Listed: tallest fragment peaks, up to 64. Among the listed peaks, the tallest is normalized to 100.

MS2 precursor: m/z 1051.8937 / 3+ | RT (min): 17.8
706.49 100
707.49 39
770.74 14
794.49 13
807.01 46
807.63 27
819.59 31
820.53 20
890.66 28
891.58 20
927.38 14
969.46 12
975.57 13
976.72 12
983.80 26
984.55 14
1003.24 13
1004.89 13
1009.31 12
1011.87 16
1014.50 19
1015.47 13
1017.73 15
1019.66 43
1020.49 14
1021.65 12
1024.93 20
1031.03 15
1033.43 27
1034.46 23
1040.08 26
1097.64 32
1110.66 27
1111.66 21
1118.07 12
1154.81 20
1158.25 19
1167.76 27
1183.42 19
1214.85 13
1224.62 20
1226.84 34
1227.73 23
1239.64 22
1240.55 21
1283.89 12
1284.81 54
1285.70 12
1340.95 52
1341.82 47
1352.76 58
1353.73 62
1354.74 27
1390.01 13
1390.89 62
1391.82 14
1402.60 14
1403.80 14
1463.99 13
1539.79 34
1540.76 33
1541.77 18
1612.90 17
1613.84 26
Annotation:
- y6, 706.49
- y7 +L, 819.59
- y8 +A, 890.66
- y10 +GY, 1110.66
- y11 +E, 1239.64
- y14 +PIY, 1612.90
- y14 2+, 807.01
- y17 2+ +HTV, 975.57
- y21 2+, 1154.81
- y22 2+ +G, 1183.42
- y23 2+ +S, 1226.84
- b16, 1539.79
- b23-H2O 2+, 1158.25
- b24-H2O 2+, 1214.85
- y25 2+ or b26 2+, 1340.95
- y6 isotope, 707.49
- y7 isotope, 820.53
- y8 isotope, 891.58
- y10 isotope, 1111.66
- y11 isotope, 1240.55
- b16 isotope, 1540.76
Call: TTGIVLDSGDGVSHTVPIYEGYALPHAILR via the M+2 peak, 70% / TTGIVLDSGDGVTHSVPIYEGYALPHAILR via the M+2 peak, 20%
Neutral mass: 3152.659 Da (M+2 peak)

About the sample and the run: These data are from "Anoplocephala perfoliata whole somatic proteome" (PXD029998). Protease used: trypsin. Acquisition instrument: Orbitrap Fusion. Low-resolution MS/MS; allow 0.5 m/z on fragment masses.